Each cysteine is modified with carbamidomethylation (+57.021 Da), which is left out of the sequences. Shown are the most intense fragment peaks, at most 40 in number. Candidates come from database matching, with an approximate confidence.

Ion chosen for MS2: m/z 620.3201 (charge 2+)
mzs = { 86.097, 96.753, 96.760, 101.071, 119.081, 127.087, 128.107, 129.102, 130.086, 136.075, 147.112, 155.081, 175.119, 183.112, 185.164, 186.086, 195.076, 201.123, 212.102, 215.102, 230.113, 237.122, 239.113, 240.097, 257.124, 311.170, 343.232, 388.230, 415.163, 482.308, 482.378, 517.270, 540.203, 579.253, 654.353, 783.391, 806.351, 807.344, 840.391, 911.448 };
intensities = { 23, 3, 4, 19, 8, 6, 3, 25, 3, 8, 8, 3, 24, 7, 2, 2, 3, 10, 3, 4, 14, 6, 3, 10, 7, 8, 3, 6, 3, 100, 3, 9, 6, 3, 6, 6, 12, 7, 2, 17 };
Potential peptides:
1. VTQQEGDPPIR | 99%
PTMs: none
Chemical formula: C52H86N16O19
Calculated monoisotopic mass: 1238.6255 Da
Matched intensity: 61%
Cleavages seen: 6 of 10
Measured neutral mass: 1238.626 Da
Specificity: one end was not made by the enzyme
Order taken from the database: V1-T2, G6-D7, P8-I10
What each peak is:
  482.308 y4+
  175.119 y1+
  86.097 Imm-L/I
  101.071 Imm-Q
  911.448 y8+
  230.113 internal TQ
  201.123 b2+
  311.170 b3-H2O+
  183.112 b2-H2O+
  257.124 internal QQ
  783.391 y7+
  654.353 y6+
  212.102 internal TQ-H2O

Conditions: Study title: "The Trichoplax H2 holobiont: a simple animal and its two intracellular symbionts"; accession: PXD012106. Species sampled: Trichoplax sp. H2. Conditions of this sample: material: whole animals. Proteins were subjected to digestion with trypsin. Instrument: Q Exactive (fragmentation by HCD).